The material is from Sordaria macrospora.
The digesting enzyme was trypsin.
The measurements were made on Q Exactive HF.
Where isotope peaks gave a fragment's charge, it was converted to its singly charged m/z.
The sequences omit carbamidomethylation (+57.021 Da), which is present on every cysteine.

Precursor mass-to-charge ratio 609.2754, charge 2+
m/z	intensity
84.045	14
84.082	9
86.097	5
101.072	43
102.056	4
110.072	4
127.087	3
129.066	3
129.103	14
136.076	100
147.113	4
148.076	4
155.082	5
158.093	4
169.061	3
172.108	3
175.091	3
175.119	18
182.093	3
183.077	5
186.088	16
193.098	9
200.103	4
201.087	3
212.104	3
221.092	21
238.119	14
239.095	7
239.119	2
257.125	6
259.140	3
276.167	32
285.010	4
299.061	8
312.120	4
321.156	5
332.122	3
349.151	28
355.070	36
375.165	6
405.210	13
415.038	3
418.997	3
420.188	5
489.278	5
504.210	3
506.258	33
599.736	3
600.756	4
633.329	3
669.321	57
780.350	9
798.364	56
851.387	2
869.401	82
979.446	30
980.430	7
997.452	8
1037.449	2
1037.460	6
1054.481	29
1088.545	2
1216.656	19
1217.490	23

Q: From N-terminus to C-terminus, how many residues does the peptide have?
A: The peptide has 10 residues.

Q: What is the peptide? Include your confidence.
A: YGQAEYTETR (near certain, 99%)

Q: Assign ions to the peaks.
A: y1 (175.119), y2 (276.167), y3 (405.210), y4 (506.258), y5 (669.321), y6 (798.364), y7 (869.401), y8 (997.452), y9 (1054.481), b2 (221.092), b3 (349.151), b4 (420.188), y1-NH3 (158.093), y2-NH3 (259.140), y6-H2O (780.350), y7-H2O (851.387), y8-H2O (979.446), y8-NH3 (980.430), y9-NH3 (1037.449), b3-NH3 (332.122), a2 (193.098), a3 (321.156), internal QA-CO (172.108), internal AE-H2O (183.077), internal GQ (186.088), internal QA (200.103), internal AE (201.087), internal GQA (257.125), immonium E-H2O (84.045), immonium Q (101.072), immonium E (102.056), immonium Y (136.076)

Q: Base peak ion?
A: m/z 136.076 corresponds to immonium Y, i.e. the immonium ion of tyrosine.